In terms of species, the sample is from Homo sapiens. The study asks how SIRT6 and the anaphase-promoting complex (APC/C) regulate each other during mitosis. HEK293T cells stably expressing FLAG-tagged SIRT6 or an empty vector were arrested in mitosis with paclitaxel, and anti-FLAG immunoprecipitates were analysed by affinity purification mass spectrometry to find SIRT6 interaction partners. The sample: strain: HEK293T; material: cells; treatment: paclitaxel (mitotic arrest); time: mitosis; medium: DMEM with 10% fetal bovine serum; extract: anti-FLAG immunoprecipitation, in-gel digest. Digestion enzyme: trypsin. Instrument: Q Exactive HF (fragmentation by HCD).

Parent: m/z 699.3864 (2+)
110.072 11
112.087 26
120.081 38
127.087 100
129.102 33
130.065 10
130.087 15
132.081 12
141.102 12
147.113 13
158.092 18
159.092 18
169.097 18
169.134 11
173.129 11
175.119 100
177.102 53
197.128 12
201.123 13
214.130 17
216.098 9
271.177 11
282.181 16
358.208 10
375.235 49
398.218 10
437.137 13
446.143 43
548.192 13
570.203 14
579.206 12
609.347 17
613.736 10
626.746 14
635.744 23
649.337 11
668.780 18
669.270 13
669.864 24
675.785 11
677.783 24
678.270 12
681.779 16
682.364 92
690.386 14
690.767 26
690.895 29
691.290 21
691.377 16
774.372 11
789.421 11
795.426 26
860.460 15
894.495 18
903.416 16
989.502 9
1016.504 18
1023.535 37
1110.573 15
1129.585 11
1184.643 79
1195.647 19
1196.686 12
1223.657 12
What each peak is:
175.119: y1 +R
375.235: y3 +SL
789.421: y6 +WVE
860.460: y7 +A
1184.643: y10 +PVQ
214.130: b1 +[Carbamidomethyl]-R
609.347: b5
795.426: b6 +W
398.218: b6^2+
894.495: b7 +V
1023.535: b8 +E
1110.573: b9 +S
1223.657: b10 +L
158.092: y1-NH3
271.177: y2-NH3
358.208: y3-NH3
690.386: precursor-H2O^2+
112.087: R-NH3 immonium
159.092: W immonium
Peptide: [Carbamidomethyl]-RPVQAWVESLR (moderate)
Measured neutral mass: 1396.758 Da